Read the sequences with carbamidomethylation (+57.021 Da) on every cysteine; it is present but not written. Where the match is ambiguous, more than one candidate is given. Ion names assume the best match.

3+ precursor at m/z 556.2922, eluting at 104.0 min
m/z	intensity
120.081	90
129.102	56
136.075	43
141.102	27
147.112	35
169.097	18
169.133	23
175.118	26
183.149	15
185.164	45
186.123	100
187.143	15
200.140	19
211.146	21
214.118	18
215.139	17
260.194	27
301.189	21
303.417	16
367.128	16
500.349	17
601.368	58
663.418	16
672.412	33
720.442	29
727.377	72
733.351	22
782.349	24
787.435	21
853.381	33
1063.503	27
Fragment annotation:
y1 147.112
y2 260.194
y5 601.368
y5²⁺ 301.189
y6 672.412
y7 787.435
y12²⁺ 727.377
b2 214.118
b6 733.351
y1-H2O 129.102
a2 186.123
int AP-CO 141.102
int AP 169.097
immonium F 120.081
Putative peptide: NVTRFDFDAPLMLK
Reliability: near certain
Chemical formula: C76H119N19O21S
Calculated monoisotopic mass: 1665.8549 Da
Error: -0.1 ppm
Share of listed intensity explained: 60%
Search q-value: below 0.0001
Observed mass: 1665.855 Da

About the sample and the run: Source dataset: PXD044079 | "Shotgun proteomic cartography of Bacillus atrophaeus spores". Sample: Bacillus atrophaeus ATCC 9372. Experimental condition: strain: ATCC 9372; material: spores; extract: SDS-PAGE single band, trypsin digest. Digestion enzyme: trypsin. Measured on Q Exactive HF.